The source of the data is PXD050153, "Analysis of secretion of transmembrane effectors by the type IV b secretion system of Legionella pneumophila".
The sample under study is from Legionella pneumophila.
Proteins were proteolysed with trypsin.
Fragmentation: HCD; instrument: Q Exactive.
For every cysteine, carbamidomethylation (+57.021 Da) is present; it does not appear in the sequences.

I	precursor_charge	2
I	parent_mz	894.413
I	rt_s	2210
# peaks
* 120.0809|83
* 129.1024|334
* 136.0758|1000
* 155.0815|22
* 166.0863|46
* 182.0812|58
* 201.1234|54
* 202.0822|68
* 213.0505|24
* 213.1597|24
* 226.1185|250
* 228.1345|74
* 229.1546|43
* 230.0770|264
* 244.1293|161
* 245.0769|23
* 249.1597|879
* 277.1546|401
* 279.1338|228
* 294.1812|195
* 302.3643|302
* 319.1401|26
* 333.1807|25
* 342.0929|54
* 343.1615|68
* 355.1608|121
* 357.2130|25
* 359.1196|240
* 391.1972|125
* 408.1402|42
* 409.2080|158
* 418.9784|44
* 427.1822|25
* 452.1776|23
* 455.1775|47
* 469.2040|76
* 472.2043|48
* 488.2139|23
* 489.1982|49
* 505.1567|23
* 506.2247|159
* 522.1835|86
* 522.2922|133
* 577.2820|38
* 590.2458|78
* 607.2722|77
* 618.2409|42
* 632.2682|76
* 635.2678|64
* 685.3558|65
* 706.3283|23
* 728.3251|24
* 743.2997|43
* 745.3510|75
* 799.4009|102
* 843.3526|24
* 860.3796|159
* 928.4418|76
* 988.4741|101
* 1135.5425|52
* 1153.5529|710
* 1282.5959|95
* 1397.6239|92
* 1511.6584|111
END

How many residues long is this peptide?
14 residues in total.

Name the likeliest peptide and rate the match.
YLNDEPQENYLDKF
Conf.: high

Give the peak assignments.
166.0863 y1
294.1812 y2
409.2080 y3
522.2922 y4
685.3558 y5
799.4009 y6
928.4418 y7
1153.5529 y9
577.2820 y9^2
1282.5959 y10
1397.6239 y11
1511.6584 y12
277.1546 b2
391.1972 b3
506.2247 b4
635.2678 b5
860.3796 b7
1135.5425 y9-18
488.2139 b4-18
489.1982 b4-17
618.2409 b5-17
843.3526 b7-17
249.1597 a2
607.2722 a5
202.0822 int ND-28
226.1185 int PQ
228.1345 int LN
230.0770 int ND
244.1293 int DK
245.0769 int DE
343.1615 int LND
355.1608 int EPQ
357.2130 int LDK
359.1196 int NDE
469.2040 int PQEN
472.2043 int LNDE
632.2682 int PQENY
745.3510 int PQENYL
120.0809 imm. F
136.0758 imm. Y

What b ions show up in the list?
b2, b3, b4, b5 and b7.

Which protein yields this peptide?
histidine kinase (I8Y58_001506, A0AAN5KR15), residues 86 to 99; number of other genes with the same peptide: 3.